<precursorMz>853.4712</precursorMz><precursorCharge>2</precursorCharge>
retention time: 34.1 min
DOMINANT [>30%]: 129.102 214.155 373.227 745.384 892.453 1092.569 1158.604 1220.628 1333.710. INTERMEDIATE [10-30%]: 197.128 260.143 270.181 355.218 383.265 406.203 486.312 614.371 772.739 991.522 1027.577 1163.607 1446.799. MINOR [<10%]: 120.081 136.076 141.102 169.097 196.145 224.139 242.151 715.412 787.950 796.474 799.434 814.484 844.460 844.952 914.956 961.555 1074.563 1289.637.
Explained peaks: 406.20 y4; 745.38 y7 +PIE; 892.45 y8 +F; 991.52 y9 +V; 1092.57 y10 +T; 1163.61 y11 +A; 1220.63 y12 +G; 1333.71 y13 +L; 1446.80 y14 +L; 787.95 y15++ +K; 260.14 b2 +MK; 373.23 b3 +L; 486.31 b4 +L; 614.37 b6 +GA; 715.41 b7 +T; 814.48 b8 +V; 961.56 b9 +F; 1074.56 y10-H2O; 355.22 b3-H2O; 796.47 b8-H2O; 844.46 precursor-H2O++; 844.95 precursor-NH3++; 242.15 int. LGA; 120.08 F immonium
Candidate sequences:
1. MKLLGATVFPIESGSR (99%)
Modified residues: none; Elemental formula: C76H128N20O22S; Calculated monoisotopic mass: 1704.9233 Da; Explained intensity: 69%; Protein: Tryptophan synthase beta chain (trpB, B2ULG9); Taxon: Akkermansia muciniphila; Measured neutral mass: 1704.928 Da

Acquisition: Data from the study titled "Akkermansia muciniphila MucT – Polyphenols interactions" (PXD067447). The sample is from Akkermansia muciniphila ATCC BAA-835. Recorded for this sample: strain: MucT (ATCC BAA-835); material: cells; medium: basal medium; treatment: vehicle control; time: 12 h. Proteins were subjected to digestion with trypsin. These are HCD spectra acquired on Orbitrap Exploris 480.